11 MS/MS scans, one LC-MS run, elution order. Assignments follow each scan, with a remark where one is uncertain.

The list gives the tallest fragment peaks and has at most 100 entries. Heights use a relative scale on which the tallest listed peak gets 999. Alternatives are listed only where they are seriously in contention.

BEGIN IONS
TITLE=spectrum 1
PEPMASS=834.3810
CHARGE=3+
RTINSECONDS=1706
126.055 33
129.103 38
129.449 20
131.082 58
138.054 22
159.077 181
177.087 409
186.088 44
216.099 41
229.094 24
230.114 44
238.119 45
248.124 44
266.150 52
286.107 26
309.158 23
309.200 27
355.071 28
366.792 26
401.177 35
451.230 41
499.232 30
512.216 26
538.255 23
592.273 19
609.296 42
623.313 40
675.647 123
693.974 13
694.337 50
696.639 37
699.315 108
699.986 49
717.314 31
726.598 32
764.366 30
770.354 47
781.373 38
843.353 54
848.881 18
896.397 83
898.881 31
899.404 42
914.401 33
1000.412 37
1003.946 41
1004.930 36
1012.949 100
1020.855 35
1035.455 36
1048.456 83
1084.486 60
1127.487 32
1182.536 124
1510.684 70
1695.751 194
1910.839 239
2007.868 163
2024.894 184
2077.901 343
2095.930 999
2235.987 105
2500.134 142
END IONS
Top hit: no reliable match

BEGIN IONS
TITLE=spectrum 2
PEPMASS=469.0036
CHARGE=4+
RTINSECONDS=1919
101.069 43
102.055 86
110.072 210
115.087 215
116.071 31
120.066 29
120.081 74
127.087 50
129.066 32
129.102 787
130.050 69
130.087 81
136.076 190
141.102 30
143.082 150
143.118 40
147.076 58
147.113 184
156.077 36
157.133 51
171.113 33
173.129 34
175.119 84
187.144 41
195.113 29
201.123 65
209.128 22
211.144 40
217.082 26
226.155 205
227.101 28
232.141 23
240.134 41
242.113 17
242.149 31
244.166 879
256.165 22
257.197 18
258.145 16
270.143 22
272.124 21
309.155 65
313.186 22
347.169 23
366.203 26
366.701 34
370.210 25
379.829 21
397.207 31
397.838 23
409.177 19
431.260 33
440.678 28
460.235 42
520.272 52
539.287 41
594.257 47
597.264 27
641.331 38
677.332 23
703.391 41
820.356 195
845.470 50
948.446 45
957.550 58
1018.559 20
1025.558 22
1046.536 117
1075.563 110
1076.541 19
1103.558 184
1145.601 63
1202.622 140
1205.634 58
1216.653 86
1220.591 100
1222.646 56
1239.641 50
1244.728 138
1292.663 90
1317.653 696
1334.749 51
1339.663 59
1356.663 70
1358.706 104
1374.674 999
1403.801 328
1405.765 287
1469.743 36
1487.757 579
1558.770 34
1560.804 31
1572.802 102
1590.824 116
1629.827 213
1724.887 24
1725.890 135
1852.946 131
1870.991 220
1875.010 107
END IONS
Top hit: AALGPGSKKPEGAGHVGDPK
Confidence: 0.90
Runners-up: n/a
Peak labels:
* 102.055 = immonium E
* 110.072 = immonium H
* 115.087 = a2
* 129.102 = y1-H2O
* 130.087 = y1-NH3
* 143.082 = b2
* 147.113 = y1
* 226.155 = y2-H2O
* 242.113 = PGS internal
* 242.149 = ALG internal
* 244.166 = y2
* 256.165 = b3
* 258.145 = y5 2+
* 272.124 = VGD internal
* 313.186 = b4
* 370.210 = PGSK internal
* 948.446 = y10-H2O
* 1018.559 = b11-H2O
* 1358.706 = b15
* 1560.804 = y16
* 1629.827 = b18

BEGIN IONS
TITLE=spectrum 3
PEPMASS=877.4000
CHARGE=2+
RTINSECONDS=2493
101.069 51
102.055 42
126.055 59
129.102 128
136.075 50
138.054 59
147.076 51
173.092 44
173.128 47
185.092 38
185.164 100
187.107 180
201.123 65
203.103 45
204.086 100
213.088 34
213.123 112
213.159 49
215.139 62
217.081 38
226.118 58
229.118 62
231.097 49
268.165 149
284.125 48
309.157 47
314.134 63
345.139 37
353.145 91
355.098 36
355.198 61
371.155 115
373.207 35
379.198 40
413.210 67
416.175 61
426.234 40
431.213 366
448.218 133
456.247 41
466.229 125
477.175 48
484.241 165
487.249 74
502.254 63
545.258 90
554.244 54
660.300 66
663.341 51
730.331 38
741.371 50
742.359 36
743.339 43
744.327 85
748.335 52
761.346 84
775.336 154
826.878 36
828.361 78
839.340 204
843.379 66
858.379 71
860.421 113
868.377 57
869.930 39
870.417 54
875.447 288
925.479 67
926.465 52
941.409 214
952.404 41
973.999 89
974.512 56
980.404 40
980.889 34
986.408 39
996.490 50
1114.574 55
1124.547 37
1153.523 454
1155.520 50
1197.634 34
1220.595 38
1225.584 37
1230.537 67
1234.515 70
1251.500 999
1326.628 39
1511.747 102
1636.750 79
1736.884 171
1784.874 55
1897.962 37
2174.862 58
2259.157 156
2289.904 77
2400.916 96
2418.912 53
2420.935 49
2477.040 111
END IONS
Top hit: not identified

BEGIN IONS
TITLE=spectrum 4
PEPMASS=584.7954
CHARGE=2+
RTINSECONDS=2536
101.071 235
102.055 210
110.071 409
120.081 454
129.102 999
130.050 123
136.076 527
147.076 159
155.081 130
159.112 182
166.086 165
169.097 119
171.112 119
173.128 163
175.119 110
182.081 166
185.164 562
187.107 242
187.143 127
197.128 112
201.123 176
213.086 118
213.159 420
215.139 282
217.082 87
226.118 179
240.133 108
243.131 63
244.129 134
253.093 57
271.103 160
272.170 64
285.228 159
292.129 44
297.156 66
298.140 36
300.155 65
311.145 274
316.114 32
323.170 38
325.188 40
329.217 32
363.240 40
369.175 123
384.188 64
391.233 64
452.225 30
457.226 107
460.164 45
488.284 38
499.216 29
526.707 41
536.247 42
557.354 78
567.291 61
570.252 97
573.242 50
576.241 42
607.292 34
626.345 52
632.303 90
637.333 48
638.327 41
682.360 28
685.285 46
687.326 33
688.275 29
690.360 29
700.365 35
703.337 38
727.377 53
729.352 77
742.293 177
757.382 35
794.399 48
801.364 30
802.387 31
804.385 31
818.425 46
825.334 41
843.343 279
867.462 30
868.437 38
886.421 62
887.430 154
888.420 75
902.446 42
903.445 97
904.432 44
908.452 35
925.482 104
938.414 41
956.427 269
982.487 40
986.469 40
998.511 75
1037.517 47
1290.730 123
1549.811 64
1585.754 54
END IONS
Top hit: IVITGDADIDH
Confidence: 0.99
Runners-up: n/a
Peak labels:
* 110.071 = immonium H
* 185.164 = a2
* 213.159 = b2
* 253.093 = y2-H2O
* 271.103 = y2
* 300.155 = ADI internal
* 384.188 = y3
* 499.216 = y4
* 570.252 = y5
* 685.285 = y6
* 742.293 = y7
* 825.334 = y8-H2O
* 843.343 = y8
* 938.414 = y9-H2O
* 956.427 = y9

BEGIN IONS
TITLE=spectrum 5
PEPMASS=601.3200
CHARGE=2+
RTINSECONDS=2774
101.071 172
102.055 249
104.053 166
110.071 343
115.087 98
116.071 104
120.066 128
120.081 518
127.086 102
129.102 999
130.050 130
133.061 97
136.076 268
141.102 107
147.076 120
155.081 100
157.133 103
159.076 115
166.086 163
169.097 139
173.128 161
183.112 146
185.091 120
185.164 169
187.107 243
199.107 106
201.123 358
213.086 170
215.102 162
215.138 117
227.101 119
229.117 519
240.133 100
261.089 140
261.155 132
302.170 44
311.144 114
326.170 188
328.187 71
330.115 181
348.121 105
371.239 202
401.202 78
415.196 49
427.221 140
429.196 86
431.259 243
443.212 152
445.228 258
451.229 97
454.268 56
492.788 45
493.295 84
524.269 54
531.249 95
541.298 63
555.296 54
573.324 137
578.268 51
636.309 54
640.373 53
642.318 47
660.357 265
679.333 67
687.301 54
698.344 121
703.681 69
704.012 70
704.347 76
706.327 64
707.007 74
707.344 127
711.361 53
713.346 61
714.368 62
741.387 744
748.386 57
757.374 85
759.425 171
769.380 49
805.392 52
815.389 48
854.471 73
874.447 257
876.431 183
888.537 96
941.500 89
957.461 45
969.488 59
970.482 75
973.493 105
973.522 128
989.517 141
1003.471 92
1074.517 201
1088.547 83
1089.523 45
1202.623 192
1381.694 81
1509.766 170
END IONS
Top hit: IDVDVSKPDLT
Confidence: 0.99
Runners-up: n/a
Peak labels:
* 102.055 = y1-H2O
* 120.066 = y1
* 201.123 = a2
* 215.138 = y2-H2O
* 229.117 = b2
* 326.170 = PDL internal
* 328.187 = b3
* 401.202 = VDVS internal
* 427.221 = y4-H2O
* 429.196 = DVDV internal
* 443.212 = b4
* 445.228 = y4
* 454.268 = KPDL internal
* 524.269 = b5-H2O
* 573.324 = y5
* 660.357 = y6
* 759.425 = y7
* 854.471 = b8
* 874.447 = y8
* 941.500 = a9
* 969.488 = b9
* 973.522 = y9
* 1088.547 = y10

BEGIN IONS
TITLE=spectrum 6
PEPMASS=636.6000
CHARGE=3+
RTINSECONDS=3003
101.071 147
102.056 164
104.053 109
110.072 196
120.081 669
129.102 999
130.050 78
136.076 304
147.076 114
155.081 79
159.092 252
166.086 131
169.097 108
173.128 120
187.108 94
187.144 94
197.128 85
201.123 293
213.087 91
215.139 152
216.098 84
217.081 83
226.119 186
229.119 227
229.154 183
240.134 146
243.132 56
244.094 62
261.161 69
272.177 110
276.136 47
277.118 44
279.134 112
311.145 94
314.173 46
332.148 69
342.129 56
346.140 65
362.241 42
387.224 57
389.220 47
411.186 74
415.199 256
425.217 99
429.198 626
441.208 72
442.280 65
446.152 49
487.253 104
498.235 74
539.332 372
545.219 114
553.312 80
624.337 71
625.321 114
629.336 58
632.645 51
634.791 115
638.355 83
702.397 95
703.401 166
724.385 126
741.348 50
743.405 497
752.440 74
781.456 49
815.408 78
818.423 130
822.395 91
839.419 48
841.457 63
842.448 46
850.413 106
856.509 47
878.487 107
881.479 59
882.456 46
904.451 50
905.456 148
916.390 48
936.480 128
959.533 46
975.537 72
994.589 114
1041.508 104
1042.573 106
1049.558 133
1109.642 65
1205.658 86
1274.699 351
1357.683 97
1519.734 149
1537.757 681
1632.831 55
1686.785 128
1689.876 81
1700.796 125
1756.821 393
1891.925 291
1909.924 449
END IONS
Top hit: unknown

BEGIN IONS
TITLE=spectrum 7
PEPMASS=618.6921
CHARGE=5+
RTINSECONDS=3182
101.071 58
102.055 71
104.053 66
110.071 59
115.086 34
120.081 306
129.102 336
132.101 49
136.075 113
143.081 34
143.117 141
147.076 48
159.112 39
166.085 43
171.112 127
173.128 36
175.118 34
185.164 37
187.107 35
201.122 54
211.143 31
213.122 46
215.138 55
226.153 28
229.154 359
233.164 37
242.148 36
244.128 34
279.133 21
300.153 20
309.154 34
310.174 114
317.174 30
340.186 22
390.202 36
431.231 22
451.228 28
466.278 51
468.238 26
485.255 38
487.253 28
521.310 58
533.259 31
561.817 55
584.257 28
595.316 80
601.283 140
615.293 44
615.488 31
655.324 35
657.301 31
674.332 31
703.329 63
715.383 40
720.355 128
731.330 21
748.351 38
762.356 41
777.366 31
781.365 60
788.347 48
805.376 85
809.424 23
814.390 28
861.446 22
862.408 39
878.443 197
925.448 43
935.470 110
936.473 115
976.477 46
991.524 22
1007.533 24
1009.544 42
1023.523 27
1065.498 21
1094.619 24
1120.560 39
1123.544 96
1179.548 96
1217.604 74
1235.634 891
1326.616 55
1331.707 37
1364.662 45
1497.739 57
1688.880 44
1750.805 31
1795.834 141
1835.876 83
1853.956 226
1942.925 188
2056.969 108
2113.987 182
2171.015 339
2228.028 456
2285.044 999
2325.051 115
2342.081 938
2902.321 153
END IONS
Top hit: no confident match

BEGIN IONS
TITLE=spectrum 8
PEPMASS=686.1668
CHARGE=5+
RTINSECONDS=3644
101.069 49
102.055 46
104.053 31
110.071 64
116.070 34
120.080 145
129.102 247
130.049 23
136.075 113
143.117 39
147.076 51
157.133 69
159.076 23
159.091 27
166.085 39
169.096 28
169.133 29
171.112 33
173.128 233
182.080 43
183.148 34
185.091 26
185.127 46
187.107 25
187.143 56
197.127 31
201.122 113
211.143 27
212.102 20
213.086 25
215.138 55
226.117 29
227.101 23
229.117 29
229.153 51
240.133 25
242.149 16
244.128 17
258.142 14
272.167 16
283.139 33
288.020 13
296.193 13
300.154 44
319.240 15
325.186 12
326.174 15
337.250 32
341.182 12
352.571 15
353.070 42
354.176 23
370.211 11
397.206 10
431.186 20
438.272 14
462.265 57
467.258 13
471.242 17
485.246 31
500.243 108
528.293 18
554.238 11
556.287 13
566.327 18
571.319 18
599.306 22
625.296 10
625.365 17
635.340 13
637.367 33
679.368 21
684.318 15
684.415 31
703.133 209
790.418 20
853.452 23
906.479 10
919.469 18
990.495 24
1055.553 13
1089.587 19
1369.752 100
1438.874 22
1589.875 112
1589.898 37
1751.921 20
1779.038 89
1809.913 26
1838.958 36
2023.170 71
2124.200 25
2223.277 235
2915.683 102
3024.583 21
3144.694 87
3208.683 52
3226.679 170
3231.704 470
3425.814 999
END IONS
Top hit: unknown

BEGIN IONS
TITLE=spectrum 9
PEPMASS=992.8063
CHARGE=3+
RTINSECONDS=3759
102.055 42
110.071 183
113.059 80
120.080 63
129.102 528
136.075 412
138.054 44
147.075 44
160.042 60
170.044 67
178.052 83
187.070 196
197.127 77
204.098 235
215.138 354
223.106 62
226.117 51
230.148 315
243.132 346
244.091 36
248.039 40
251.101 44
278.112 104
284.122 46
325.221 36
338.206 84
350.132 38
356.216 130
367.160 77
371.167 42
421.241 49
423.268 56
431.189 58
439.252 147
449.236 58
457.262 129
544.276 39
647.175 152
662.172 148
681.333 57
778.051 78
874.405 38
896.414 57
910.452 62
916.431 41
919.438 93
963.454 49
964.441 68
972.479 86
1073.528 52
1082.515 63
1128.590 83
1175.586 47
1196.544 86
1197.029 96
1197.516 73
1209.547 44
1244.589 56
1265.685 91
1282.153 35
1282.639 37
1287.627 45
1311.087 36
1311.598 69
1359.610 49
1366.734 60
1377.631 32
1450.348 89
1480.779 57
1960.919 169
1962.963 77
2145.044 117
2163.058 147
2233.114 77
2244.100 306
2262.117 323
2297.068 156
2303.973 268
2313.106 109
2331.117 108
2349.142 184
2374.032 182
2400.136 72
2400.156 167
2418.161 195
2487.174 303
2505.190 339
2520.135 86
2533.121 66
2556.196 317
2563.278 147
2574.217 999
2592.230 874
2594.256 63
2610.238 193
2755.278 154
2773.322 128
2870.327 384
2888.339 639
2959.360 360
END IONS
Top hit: no reliable match

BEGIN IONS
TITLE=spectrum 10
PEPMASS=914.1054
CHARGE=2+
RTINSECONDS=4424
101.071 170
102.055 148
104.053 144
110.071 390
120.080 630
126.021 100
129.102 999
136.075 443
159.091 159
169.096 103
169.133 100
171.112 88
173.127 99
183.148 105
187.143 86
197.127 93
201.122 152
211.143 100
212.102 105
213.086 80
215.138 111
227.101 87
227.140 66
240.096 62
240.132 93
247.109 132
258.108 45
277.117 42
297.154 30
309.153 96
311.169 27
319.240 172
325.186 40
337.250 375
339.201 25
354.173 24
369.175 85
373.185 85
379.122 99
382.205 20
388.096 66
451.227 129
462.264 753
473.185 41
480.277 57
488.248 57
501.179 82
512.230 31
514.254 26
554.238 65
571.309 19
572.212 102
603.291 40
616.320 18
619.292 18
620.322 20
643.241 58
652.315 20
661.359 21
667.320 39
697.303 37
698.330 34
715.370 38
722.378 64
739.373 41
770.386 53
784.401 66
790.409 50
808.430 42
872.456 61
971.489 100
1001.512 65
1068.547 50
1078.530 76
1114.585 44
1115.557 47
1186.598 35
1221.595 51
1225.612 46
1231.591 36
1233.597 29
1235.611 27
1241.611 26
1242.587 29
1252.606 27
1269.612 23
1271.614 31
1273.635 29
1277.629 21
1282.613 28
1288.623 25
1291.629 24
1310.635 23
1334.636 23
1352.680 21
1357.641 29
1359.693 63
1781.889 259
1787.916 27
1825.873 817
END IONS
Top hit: no peptide assigned

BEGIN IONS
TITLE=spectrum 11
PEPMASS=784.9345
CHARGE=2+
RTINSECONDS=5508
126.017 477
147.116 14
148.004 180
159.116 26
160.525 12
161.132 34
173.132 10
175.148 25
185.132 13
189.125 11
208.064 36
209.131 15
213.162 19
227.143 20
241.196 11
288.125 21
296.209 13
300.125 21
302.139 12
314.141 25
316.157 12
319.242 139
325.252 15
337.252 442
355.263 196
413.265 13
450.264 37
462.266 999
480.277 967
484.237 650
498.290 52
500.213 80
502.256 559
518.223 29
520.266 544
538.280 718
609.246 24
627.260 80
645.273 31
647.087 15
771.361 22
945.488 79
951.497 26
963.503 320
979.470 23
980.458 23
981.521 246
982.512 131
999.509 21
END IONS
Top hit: no peptide assigned

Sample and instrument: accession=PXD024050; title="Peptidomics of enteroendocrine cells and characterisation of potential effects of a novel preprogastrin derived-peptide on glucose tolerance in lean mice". Source species: Mus musculus. Peptidomics of mouse enteroendocrine cells (FACS-purified NeuroD1/YFP-positive cells), gastrointestinal tissue and primary intestinal culture supernatants to identify novel gut-derived peptides. Designs include regional comparison along the gut, basal versus forskolin/IBMX/glucose-stimulated secretion, and lean versus high fat diet-fed mice. Selected candidate peptides were then tested in vivo for effects on glucose tolerance. There was no protease digestion in this experiment. The mass spectrometer used for acquisition was Q Exactive.